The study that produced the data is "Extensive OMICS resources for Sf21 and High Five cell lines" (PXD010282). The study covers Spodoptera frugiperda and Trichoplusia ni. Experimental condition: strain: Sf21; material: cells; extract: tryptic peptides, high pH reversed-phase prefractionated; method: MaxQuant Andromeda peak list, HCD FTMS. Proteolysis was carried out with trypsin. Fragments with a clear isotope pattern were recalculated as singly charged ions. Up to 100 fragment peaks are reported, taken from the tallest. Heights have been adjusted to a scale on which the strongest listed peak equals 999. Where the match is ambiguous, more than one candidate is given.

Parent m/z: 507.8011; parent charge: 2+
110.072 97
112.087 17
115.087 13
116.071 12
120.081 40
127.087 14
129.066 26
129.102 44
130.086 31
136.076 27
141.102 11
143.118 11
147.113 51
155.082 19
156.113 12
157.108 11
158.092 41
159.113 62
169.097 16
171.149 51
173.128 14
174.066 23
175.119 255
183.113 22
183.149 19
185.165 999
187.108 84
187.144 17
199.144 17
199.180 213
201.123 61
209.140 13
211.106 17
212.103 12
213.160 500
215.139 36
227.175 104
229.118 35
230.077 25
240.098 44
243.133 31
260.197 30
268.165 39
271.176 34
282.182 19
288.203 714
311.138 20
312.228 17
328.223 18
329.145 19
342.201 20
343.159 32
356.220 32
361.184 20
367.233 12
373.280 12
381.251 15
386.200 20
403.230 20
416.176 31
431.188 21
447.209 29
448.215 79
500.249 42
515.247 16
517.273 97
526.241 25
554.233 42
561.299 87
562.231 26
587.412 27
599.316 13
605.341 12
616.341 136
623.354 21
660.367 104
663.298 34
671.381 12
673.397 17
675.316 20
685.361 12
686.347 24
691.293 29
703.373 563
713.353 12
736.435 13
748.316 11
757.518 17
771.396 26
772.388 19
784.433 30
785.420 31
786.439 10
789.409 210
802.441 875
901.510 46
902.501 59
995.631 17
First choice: LVVSVNDLR - very strong
PTMs: none; Theoretical neutral mass: 1013.5869 Da; Error: +0.7 ppm; Explained intensity: 69%; Bond coverage: 8 of 8; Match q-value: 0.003; Species: Spodoptera frugiperda; Observed mass: 1013.588 Da; Residues the ladder does not order: none
Ions assigned: imm(R-NH3) = 112.09, y1-H2O+ = 157.11, y1-NH3+ = 158.09, VS-CO internal = 159.11, VS-H2O internal = 169.10, VV-CO internal = 171.15, y1+ = 175.12, a2+ = 185.17, VS internal = 187.11, VV internal = 199.14, DL-CO internal = 201.12, b2+ = 213.16, DL internal = 229.12, ND internal = 230.08, y2-NH3+ = 271.18, y2+ = 288.20, b3+ = 312.23, VND internal = 329.15, NDL internal = 343.16, b4-H2O+ = 381.25, y3-NH3+ = 386.20, y3+ = 403.23, SVND internal = 416.18, y4-NH3+ = 500.25, y4+ = 517.27, y5-NH3+ = 599.32, y5+ = 616.34, y6-H2O+ = 685.36, y6-NH3+ = 686.35, y6+ = 703.37, y7-H2O+ = 784.43, y7-NH3+ = 785.42, y7+ = 802.44, y8+ = 901.51